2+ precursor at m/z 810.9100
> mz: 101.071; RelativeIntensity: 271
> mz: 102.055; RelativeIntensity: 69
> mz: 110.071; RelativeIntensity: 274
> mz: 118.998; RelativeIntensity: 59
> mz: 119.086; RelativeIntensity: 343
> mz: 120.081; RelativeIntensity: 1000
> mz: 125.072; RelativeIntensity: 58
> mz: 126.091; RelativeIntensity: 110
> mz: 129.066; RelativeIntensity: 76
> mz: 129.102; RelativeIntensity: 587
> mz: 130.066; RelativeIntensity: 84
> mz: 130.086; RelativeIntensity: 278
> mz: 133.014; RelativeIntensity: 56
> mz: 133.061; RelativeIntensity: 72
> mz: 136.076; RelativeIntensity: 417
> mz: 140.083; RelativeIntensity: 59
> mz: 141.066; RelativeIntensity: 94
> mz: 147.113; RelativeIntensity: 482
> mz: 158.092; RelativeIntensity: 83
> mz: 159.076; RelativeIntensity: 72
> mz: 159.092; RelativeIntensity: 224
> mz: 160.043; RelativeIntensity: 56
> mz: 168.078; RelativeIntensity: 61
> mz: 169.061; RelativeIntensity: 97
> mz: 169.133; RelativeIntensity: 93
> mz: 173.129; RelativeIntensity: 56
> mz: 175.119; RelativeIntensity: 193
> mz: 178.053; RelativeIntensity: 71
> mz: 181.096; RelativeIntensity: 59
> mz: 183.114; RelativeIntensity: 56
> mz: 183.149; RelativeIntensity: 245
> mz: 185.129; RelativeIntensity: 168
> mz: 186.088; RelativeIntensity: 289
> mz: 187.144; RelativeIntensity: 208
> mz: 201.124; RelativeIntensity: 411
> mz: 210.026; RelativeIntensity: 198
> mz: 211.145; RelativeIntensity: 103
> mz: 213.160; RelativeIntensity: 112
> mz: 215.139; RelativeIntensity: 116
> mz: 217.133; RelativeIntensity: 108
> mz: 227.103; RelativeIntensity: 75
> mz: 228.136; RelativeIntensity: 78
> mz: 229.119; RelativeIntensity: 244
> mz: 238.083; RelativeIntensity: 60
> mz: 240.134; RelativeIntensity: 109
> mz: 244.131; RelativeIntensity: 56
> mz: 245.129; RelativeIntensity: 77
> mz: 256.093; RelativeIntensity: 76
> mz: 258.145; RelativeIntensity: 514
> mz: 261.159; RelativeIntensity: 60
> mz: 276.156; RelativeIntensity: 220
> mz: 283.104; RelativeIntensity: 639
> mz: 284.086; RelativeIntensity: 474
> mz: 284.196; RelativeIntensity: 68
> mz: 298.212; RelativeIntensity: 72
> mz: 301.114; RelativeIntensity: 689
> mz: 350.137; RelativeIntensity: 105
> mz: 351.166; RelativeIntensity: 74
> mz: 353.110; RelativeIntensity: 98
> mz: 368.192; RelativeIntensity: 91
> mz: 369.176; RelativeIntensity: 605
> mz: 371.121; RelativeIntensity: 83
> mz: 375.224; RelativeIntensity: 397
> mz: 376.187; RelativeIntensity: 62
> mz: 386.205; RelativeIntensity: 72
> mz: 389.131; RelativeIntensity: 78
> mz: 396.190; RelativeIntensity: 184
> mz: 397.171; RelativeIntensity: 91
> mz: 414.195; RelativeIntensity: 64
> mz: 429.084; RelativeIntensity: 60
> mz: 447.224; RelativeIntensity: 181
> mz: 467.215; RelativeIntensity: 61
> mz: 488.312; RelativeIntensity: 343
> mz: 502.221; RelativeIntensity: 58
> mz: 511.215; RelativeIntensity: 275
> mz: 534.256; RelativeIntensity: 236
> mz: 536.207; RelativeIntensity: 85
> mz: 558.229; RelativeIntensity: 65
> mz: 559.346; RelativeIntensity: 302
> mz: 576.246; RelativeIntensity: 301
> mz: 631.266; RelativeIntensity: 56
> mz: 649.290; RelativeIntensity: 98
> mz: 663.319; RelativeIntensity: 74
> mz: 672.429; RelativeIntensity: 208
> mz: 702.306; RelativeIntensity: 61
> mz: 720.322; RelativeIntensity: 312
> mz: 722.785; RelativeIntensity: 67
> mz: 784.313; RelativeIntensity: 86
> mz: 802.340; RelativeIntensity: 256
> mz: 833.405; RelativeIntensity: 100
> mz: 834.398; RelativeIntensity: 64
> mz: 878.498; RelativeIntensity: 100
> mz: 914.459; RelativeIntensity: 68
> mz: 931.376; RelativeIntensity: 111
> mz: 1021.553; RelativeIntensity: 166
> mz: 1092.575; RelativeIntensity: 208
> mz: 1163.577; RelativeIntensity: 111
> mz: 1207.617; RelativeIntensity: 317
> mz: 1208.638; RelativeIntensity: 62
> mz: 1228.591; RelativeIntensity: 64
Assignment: QGDIN(deam)ASDFLALVEK - 0.99
Mods: deamidation on N5
Elemental formula: C71H113N17O26
Precursor mass error: +0.7 ppm
Backbone bonds with an ion: 10 of 14
Protein match: EF-hand calcium-binding domain-containing protein 6 (EFCAB6, Q5THR3)
Taxon: Homo sapiens
Observed mass: 1619.805 Da
Residues the ladder does not order: Q1-G2, N5-A6, S7-F9
Interpreted peaks: 101.071 is a1, 102.055 is Imm-E, 120.081 is Imm-F, 129.102 is y1-H2O, 130.086 is y1-NH3, 141.066 is internal-AS-H2O, 147.113 is y1, 158.092 is a2, 159.076 is internal-AS, 168.078 is b2-H2O, 169.061 is b2-NH3, 185.129 is internal-LA, 186.088 is b2, 201.124 is internal-DI-CO, 213.160 is internal-LV, 229.119 is internal-DI, 258.145 is y2-H2O, 261.159 is internal-FL, 276.156 is y2, 283.104 is b3-H2O, 284.086 is b3-NH3, 284.196 is internal-ALV, 298.212 is internal-LAL, 301.114 is b3, 350.137 is internal-SDF, 375.224 is y3, 376.187 is internal-DFL, 386.205 is a4, 389.131 is internal-N(deam)ASD, 396.190 is b4-H2O, 397.171 is b4-NH3, 414.195 is b4, 447.224 is internal-DFLA, 488.312 is y4, 511.215 is b5-H2O, 559.346 is y5, 672.429 is y6, 784.313 is b8-H2O, 931.376 is b9-H2O, 1021.553 is y9, 1207.617 is y11, 1228.591 is b12-H2O

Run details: This sample is of Homo sapiens origin. Conditions of this sample: material: ejaculated spermatozoa. Proteolysis: trypsin. Precursor fragmentation: HCD.